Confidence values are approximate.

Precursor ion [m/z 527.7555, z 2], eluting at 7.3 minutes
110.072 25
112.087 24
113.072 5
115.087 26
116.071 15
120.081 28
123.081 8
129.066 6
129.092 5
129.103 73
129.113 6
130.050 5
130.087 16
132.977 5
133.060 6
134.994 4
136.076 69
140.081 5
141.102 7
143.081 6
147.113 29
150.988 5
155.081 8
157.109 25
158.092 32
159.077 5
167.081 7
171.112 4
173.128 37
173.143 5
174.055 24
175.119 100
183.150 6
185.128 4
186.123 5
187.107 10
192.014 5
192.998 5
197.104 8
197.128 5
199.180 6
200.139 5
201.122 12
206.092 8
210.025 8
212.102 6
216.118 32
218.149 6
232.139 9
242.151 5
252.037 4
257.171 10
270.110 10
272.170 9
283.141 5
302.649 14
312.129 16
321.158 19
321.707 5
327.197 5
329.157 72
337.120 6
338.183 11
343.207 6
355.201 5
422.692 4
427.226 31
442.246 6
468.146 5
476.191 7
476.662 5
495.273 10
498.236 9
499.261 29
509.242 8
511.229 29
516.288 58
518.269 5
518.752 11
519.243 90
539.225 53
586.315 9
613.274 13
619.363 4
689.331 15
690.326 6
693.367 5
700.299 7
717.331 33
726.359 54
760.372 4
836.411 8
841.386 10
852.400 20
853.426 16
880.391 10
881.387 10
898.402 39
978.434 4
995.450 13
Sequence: RGDLGW[+31.9898]YR
Confidence in the match: very likely, 90%
Mods: dioxidation on W6
Calculated monoisotopic mass: 1053.4992 Da
Mass error: -2.6 ppm
Matched intensity: 48%
Protein match: Uncharacterized protein (LOC100827723, I1IQE0)
Location: 173-180
Measured neutral mass: 1053.496 Da
Order taken from the database: none
Peak labels: imm. R-NH3 112.09, a1+ 129.11, imm. Y 136.08, y1-H2O+ 157.11, y1-NH3+ 158.09, int. LG 171.11, y1+ 175.12, b2-NH3+ 197.10, b3-NH3+ 312.13, y2-NH3+ 321.16, b3+ 329.16, y2+ 338.18, b4+ 442.25, b5+ 499.26, prec-H2O++ 518.75, prec-NH3++ 519.24, y3-NH3+ 539.23, y4+ 613.27, b6-NH3+ 700.30, b6+ 717.33, y5+ 726.36, y6+ 841.39, a7+ 852.40, b7+ 880.39, y7-NH3+ 881.39, y7+ 898.40

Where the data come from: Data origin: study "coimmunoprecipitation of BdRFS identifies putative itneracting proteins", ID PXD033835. The sample was prepared from Brachypodium distachyon. The study looks for proteins that interact with the Brachypodium distachyon Regulator of Stress and Flowering protein (BdRFS) in healthy leaf tissue. An N-terminally His-SUMO-tagged BdRFS, truncated by its first 45 residues to make it soluble, was used as bait for co-immunoprecipitation, and the eluted proteins were identified by LC-MS/MS. Sample conditions: material: leaf; health: healthy; extract: co-immunoprecipitation eluate, in-gel trypsin digest. Protease used: trypsin. Measured on Q Exactive HF (HCD).